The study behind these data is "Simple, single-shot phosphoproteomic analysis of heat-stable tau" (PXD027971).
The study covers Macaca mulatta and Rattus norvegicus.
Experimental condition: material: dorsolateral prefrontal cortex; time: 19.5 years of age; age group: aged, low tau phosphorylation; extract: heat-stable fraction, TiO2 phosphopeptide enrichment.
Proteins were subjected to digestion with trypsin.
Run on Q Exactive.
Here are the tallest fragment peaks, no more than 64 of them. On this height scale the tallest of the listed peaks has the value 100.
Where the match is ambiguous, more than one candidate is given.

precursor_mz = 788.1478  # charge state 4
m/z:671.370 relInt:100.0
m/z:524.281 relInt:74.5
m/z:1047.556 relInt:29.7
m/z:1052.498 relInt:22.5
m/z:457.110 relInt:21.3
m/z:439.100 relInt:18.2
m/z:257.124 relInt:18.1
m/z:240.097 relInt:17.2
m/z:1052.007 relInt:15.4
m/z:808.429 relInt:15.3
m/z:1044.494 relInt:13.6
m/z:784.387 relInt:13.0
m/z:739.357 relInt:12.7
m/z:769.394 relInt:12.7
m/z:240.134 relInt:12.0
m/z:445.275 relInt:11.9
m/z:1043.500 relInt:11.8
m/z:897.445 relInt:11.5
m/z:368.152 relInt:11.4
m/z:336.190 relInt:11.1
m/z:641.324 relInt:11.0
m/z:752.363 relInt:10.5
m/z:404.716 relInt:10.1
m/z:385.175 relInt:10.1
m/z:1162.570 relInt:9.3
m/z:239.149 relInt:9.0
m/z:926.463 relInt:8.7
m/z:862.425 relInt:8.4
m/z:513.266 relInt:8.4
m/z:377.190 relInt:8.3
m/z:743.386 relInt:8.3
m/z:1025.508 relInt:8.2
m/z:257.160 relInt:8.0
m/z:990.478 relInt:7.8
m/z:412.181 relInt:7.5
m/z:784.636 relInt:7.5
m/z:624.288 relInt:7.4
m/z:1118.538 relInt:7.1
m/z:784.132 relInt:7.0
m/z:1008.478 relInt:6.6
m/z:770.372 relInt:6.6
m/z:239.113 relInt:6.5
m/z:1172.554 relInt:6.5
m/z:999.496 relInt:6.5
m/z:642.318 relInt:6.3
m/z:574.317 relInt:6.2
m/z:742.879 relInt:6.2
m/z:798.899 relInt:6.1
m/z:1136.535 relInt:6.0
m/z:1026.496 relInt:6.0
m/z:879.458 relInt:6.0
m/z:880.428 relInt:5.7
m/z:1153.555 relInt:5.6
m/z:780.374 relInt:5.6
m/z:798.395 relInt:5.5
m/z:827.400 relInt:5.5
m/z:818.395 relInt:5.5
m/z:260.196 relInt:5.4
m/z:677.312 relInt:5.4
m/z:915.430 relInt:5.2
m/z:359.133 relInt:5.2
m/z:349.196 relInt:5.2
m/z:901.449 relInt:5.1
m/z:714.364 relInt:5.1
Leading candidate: KQQQQQQQQQQQQGHKDPAAHPEGQLK
Assignment confidence: 99%
Other possibilities: nothing close
Chemical formula: C130H209N47O45
Calculated monoisotopic mass: 3148.5511 Da
Intensity explained: 68%
Bond coverage: 16 of 26
Source protein: Nucleobindin-1 (NUCB1, F6ZVE3)
Measured neutral mass: 3148.562 Da
Matched peaks: 260.20 y_2; 445.28 y_4; 574.32 y_5; 671.37 y_6; 336.19 y_6++; 808.43 y_7; 404.72 y_7++; 879.46 y_8; 1047.56 y_10; 524.28 y_10++; 1162.57 y_11; 714.36 y_13++; 742.88 y_14++; 257.16 b_2; 641.32 b_5; 769.39 b_6; 897.45 b_7; 1025.51 b_8; 513.27 b_8++; 1153.56 b_9; 1052.01 b_17++; 862.43 y_8-NH3; 798.40 y_15-NH3++; 926.46 y_17-NH3++; 990.48 y_18-NH3++; 1118.54 y_20-NH3++; 239.15 b_2-H2O; 240.13 b_2-NH3; 752.36 b_6-NH3; 880.43 b_7-NH3; 1008.48 b_8-NH3; 1136.54 b_9-NH3; 1043.50 b_17-NH3++; 257.12 internal QQ; 377.19 internal PAAH; 412.18 internal PEGQ; 743.39 y_14++ 13C; 798.90 y_15-NH3++ 13C